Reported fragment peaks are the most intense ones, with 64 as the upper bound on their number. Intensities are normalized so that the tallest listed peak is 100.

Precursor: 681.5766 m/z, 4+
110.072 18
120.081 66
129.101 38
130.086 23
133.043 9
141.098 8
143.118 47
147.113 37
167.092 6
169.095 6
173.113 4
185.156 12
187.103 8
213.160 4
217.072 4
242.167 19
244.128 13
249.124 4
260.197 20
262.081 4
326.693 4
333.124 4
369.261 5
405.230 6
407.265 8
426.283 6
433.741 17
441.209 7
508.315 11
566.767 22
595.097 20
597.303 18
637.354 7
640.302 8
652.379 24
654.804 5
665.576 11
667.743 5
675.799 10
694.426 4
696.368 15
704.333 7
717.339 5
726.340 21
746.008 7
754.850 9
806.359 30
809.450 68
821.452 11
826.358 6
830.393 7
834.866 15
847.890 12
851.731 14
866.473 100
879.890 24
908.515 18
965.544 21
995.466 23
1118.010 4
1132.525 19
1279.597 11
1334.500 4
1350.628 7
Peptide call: LVRPE[Carbamidomethyl]VDVM[Oxidation]C[Carbamidomethyl]TAFHDNEETFLK
Estimated probability: 45%
Other candidates: [Carbamidomethyl]-LVRPEVDVM[Oxidation]C[Carbamidomethyl]TAFHDNEETFLK (prob. 25%)
The fragments leave the site open.
Fragment ions (best match): 110.072 = imm H | 120.081 = imm F | 129.101 = y1-H2O | 130.086 = y1-NH3 | 133.043 = imm C(cam) | 147.113 = y1 | 213.160 = b2 | 249.124 = int(TF) | 260.197 = y2 | 326.693 = b5(2+) | 333.124 = int(C[Carbamidomethyl]TA) | 369.261 = b3 | 407.265 = y3 | 433.741 = b7(2+) | 508.315 = y4 | 566.767 = y9(2+) | 637.354 = y5 | 640.302 = y10(2+) | 652.379 = b5 | 665.576 = p-CH4SO(4+) | 717.339 = y12-H2O(2+) | 726.340 = y12(2+) | 806.359 = y13(2+) | 866.473 = b7 | 965.544 = b8 | 995.466 = y8 | 1132.525 = y9 | 1279.597 = y10 | 1350.628 = y11

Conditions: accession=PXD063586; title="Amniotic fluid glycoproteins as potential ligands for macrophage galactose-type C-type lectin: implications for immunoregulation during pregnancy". The sample derives from Homo sapiens. The peptides come from proteins digested with trypsin. What were the spectra measured on? Orbitrap Exploris 480.